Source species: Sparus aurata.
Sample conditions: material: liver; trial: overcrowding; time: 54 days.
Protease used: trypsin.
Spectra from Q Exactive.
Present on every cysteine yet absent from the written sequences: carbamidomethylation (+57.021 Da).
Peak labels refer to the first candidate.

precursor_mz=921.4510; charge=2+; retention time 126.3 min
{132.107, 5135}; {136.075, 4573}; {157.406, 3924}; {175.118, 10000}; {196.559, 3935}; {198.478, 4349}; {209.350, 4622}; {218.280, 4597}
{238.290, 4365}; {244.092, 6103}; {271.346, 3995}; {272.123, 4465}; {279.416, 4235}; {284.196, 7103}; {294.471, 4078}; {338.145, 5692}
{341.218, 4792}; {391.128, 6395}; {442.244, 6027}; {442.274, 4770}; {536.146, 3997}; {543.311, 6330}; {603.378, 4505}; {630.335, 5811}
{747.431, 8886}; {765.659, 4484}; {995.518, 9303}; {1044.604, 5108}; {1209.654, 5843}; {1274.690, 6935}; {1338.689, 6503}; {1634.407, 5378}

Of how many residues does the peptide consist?
Length: 17 residues.

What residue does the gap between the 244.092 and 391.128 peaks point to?
Spacing 147.036 -> methionine (M) with oxidation, residue mass 147.035.

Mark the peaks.
y1 at 175.12; y5 at 603.38; y7 at 747.43; y9 at 995.52; y11 at 1209.65; y12 at 1338.69; b3 at 244.09; b4 at 391.13; y10-CH4SO at 1044.60; y12-CH4SO at 1274.69

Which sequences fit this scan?
GGEM[+15.9949]IETLTM[+15.9949]GSTTLIR
Confidence in the match: 99%
Also possible: n/a

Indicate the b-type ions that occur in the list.
b3 and b4.